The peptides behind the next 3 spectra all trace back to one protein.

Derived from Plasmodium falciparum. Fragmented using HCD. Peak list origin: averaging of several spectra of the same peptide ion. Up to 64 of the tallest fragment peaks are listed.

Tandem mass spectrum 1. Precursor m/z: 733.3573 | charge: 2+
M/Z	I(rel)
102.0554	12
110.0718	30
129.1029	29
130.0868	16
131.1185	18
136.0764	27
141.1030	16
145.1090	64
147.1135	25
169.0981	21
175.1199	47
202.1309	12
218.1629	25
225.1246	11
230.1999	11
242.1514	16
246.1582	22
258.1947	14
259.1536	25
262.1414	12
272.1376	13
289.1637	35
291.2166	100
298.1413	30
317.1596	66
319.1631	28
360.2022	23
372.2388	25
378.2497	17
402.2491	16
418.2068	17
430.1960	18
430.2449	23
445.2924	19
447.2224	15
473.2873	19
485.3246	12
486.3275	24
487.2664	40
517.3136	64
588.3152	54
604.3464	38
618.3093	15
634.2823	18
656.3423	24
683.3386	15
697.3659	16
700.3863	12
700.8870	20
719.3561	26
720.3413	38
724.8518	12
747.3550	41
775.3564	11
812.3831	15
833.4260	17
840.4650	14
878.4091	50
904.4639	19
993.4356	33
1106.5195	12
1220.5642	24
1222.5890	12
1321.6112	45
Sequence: (+144.10)-TNLDMLSEENR
Est. probability: 0.99
Peak labels:
175.1199	y1
289.1637	y2
418.2068	y3
634.2823	y5
878.4091	y7
993.4356	y8
1106.5195	y9
1220.5642	y10
246.1582	b1
360.2022	b2
473.2873	b3
588.3152	b4
719.3561	b5
272.1376	y2-17
218.1629	a1
445.2924	a3
724.8518	precursor-17(2+)
102.0554	immonium E
145.1090	cleaved tag

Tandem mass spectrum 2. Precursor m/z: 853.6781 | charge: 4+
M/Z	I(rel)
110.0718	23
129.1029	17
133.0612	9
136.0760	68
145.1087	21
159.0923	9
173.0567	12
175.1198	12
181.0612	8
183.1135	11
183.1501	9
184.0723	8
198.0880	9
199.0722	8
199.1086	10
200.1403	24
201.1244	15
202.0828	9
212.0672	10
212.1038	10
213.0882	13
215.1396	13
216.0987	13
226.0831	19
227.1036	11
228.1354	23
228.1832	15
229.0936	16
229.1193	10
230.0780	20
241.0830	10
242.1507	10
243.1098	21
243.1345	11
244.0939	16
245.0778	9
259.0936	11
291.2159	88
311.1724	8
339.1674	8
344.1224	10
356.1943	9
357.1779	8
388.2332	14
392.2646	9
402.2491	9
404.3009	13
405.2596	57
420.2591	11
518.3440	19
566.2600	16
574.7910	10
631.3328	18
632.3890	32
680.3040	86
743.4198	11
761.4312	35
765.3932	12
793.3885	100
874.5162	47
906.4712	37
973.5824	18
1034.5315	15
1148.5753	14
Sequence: (+144.10)-YEENIIQNIYTNDNVDNNQVIENINK(+144.10)
Est. probability: 0.99
Peak labels:
291.2159	y1
405.2596	y2
518.3440	y3
632.3890	y4
761.4312	y5
874.5162	y6
973.5824	y7
566.2600	b3
680.3040	b4
793.3885	b5
906.4712	b6
1034.5315	b7
1148.5753	b8
388.2332	y2-17
743.4198	y5-18
765.3932	a5
198.0880	int TN-18
200.1403	int NI-28
202.0828	int ND-28
215.1396	int IE-28
216.0987	int TN
226.0831	int EN-18
228.1354	int NI
229.0936	int NN
230.0780	int ND
241.0830	int EE-18
242.1507	int IQ
243.1098	int QN
243.1345	int IE
244.0939	int EN
259.0936	int EE
339.1674	int ENI-18
344.1224	int NDN
356.1943	int IQN
357.1779	int ENI
136.0760	immonium Y
145.1087	cleaved tag

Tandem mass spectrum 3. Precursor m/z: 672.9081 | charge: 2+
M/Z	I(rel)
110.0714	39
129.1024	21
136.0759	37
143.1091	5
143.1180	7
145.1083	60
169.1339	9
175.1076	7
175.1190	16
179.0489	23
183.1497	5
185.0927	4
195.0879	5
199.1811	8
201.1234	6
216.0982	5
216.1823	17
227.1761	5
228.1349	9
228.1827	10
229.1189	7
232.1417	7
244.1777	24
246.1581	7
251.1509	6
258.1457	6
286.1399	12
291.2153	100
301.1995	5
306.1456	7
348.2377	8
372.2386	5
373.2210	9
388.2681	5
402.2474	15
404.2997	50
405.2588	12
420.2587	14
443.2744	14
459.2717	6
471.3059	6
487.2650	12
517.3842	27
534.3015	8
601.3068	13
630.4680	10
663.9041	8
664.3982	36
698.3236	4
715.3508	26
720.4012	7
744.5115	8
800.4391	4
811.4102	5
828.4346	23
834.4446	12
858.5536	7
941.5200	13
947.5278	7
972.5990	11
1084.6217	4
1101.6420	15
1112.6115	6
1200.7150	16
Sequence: (+144.10)-VENNNLLLK(+144.10)
Est. probability: 0.99
Peak labels:
291.2153	y1
404.2997	y2
517.3842	y3
630.4680	y4
744.5115	y5
858.5536	y6
972.5990	y7
1101.6420	y8
244.1777	b1
373.2210	b2
487.2650	b3
601.3068	b4
715.3508	b5
828.4346	b6
941.5200	b7
1084.6217	y8-17
698.3236	b5-17
811.4102	b6-17
216.1823	a1
459.2717	a3
800.4391	a6
663.9041	precursor-18(2+)
664.3982	precursor-17(2+)
199.1811	int LL-28
227.1761	int LL
228.1349	int NL
145.1083	cleaved tag

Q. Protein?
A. Protein PFC0760c (PFC0760c, O77384).